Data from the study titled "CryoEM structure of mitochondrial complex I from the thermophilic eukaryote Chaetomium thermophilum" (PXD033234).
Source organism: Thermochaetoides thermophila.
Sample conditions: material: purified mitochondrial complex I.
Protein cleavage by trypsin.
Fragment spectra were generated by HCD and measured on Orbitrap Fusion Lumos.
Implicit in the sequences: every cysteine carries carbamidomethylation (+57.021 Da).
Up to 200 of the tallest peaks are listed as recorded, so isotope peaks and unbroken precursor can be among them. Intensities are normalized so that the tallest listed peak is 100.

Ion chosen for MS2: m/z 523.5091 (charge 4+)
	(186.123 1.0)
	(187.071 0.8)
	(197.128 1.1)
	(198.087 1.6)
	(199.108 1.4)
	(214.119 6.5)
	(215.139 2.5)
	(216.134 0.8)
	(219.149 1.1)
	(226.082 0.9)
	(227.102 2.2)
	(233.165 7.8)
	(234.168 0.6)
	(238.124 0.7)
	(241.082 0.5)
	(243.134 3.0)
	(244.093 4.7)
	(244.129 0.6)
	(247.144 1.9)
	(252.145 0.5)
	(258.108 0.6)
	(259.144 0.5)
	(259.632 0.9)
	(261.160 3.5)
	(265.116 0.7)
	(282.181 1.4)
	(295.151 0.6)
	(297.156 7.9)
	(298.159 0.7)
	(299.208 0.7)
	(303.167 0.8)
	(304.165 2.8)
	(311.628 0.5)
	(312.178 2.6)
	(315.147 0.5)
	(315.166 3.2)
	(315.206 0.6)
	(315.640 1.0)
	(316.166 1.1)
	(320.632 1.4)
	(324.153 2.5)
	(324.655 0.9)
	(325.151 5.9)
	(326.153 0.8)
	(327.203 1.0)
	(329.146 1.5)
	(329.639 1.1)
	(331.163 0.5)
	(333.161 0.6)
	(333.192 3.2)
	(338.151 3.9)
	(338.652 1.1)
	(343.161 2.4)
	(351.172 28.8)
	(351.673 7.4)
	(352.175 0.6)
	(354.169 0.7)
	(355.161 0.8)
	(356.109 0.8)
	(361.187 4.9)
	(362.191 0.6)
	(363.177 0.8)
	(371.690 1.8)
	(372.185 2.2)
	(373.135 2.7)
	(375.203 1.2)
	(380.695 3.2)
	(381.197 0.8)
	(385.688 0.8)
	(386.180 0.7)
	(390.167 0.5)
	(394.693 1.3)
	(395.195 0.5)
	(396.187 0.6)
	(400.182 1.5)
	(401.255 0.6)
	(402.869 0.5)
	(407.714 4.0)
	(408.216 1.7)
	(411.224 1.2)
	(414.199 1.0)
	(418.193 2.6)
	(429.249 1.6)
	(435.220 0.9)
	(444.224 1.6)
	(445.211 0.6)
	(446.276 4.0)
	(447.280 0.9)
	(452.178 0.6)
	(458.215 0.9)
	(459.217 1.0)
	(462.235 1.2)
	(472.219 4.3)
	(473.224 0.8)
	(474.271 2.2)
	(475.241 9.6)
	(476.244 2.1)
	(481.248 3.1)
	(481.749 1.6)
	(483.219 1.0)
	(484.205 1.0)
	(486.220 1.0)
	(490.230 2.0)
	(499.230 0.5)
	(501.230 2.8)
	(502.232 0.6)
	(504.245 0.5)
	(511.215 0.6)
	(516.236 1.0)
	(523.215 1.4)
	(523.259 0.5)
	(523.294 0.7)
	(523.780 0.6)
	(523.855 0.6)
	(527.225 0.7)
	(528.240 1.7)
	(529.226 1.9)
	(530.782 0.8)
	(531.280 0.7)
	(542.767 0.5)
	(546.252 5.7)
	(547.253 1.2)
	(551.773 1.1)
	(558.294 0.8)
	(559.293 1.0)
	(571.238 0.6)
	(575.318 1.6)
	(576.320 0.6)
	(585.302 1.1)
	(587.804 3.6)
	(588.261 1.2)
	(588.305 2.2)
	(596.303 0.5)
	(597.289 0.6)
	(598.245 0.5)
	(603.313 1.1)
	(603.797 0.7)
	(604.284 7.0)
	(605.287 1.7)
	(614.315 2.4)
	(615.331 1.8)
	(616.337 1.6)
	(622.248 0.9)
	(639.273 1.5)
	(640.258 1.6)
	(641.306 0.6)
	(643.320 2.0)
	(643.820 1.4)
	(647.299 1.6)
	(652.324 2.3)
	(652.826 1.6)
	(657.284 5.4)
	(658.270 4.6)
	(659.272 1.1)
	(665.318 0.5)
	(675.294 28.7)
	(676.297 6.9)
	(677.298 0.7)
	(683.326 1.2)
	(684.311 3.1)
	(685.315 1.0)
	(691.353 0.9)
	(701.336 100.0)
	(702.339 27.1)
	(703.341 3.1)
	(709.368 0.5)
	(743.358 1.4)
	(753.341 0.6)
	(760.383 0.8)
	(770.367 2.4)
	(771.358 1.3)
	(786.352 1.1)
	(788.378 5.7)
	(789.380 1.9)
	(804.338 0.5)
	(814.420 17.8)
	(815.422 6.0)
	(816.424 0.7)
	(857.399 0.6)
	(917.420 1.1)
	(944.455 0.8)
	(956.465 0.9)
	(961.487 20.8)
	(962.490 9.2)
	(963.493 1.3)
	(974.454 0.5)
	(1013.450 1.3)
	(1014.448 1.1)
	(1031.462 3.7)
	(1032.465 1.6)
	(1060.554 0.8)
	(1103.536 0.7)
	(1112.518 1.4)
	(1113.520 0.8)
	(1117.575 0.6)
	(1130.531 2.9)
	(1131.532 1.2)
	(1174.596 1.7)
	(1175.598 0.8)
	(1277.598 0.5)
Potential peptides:
1. SSKDQELEGGVFLPEYHR (prob. 0.99)
Formula: C92H139N25O31
Mass error: +0.2 ppm
Explained intensity: 80%
Cleavages seen: 14 of 17
Organism: Chaetomium thermophilum
Order taken from the database: S1-K3, H17-R18
Matched peaks: 701.336 is y5+ | 351.172 is y5++ | 675.294 is b6+ | 702.339 is y5+ iso1 | 961.487 is y7+ | 814.420 is y6+ | 475.241 is y3+ | 962.490 is y7+ iso1 | 233.165 is internal FL-CO | 351.673 is y5++ iso1 | 604.284 is y4+ | 676.297 is b6+ iso1 | 214.119 is internal GGV | 815.422 is y6+ iso1 | 788.378 is b7+ | 546.252 is b5+ | 657.284 is b6-H2O+ | 361.187 is internal GGVF | 244.093 is internal DQ | 658.270 is b6-NH3+ | 407.714 is y6++ | 338.151 is b6++ | 1031.462 is b10+ | 587.804 is y10++ | 261.160 is internal FL | 481.248 is y7++ | 684.311 is y5-NH3+ | 703.341 is y5+ iso2 | 243.134 is internal EL | 1130.531 is b11+ | 501.230 is internal KDQE | 304.165 is internal GVF | 373.135 is internal DQE | 418.193 is b4+ | 312.178 is y2+ | 215.139 is internal EL-CO | 343.161 is internal EGGV | 770.367 is b7-H2O+ | 652.324 is y11++ | 372.185 is internal KDQ | 227.102 is internal PE | 588.305 is y10++ iso1 | 476.244 is y3+ iso1 | 643.320 is y11-H2O++ | 247.144 is internal VF | 529.226 is b5-NH3+ | 789.380 is b7+ iso1 | 1174.596 is y10+ | 408.216 is y6++ iso1 | 605.287 is y4+ iso1 | 528.240 is b5-H2O+ | 481.749 is y7++ iso1 | 1032.465 is b10+ iso1 | 647.299 is a6+ | 652.826 is y11++ iso1 | 400.182 is b4-H2O+ | 329.146 is b6-H2O++ | 199.108 is internal PE-CO | 1112.518 is b11-H2O+ | 643.820 is y11-H2O++ iso1 | 771.358 is b7-NH3+ | 1013.450 is b10-H2O+ | 394.693 is b7++ | 963.493 is y7+ iso2 | 547.253 is b5+ iso1 | 1131.532 is b11+ iso1 | 683.326 is y5-H2O+ | 219.149 is internal VF-CO | 1014.448 is b10-H2O+ iso1 | 917.420 is b8+ | 329.639 is b6-NH3++ | 659.272 is b6-NH3+ iso1 | 338.652 is b6++ iso1 | 516.236 is b10++ | 459.217 is b8++ | 559.293 is y9++ | 486.220 is internal DQEL | 685.315 is y5-NH3+ iso1 | 458.215 is y3-NH3+ | 435.220 is y11+++ | 187.071 is internal EG | 944.455 is y7-NH3+ | 530.782 is y8++ | 216.134 is internal SK | 1113.520 is b11-H2O+ iso1 | 1060.554 is y8+ | 760.383 is a7+ | 1175.598 is y10+ iso1 | 385.688 is b7-H2O++ | 303.167 is b3+ | 527.225 is internal PEYH | 677.298 is b6+ iso2 | 265.116 is b5-NH3++ | 816.424 is y6+ iso2 | 531.280 is y8++ iso1 | 238.124 is y3++ | 386.180 is b7-NH3++ | 234.168 is internal FL-CO iso1 | 295.151 is y2-NH3+ | 352.175 is y5++ iso2 | 258.108 is internal QE | 244.129 is internal KD | 362.191 is internal GGVF iso1 | 502.232 is internal KDQE iso1 | 1117.575 is y9+ | 331.163 is internal SKD | 1277.598 is b12+ | 390.167 is internal PEY | 395.195 is b7++ iso1